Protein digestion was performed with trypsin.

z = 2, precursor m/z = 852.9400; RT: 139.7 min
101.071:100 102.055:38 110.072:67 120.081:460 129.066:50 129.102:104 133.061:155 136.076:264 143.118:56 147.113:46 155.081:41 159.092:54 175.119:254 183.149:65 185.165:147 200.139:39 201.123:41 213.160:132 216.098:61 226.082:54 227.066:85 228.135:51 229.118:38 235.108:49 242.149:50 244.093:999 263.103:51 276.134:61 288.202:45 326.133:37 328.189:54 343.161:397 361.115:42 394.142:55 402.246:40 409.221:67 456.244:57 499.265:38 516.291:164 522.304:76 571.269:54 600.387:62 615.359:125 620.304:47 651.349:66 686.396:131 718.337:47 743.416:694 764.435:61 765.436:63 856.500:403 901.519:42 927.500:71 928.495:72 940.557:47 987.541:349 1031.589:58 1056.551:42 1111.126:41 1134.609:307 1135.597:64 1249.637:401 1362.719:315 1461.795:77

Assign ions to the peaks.
- 175.119: y1 +R
- 288.202: y2 +I
- 402.246: y3 +N
- 516.291: y4 +N
- 615.359: y5 +V
- 686.396: y6 +A
- 743.416: y7 +G
- 856.500: y8 +L
- 987.541: y9 +M
- 1134.609: y10 +F
- 1249.637: y11 +D
- 1362.719: y12 +L
- 1461.795: y13 +V
- 244.093: b2 +DQ
- 343.161: b3 +V
- 456.244: b4 +L
- 571.269: b5 +D
- 718.337: b6 +F
- 499.265: y4-NH3
- 226.082: b2-H2O
- 227.066: b2-NH3
- 326.133: b3-NH3
- 216.098: a2
- 129.066: GA internal
- 200.139: QV-CO internal
- 201.123: LD-CO internal
- 228.135: QV internal
- 229.118: LD internal
- 235.108: DF-CO internal
- 242.149: LGA internal
- 263.103: DF internal
- 328.189: VLD internal
- 394.142: DFM internal
- 101.071: imm Q
- 120.081: imm F

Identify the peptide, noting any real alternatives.
DQVLDFMLGAVNNIR
Reliability: 99%
Probably mixed in: VLLDTGIGPLQFDQQYLELSFR, charge 3, m/z 851.45; its peaks: b2 213.160, y3 409.221, y4 522.304, y5 651.349, y6 764.435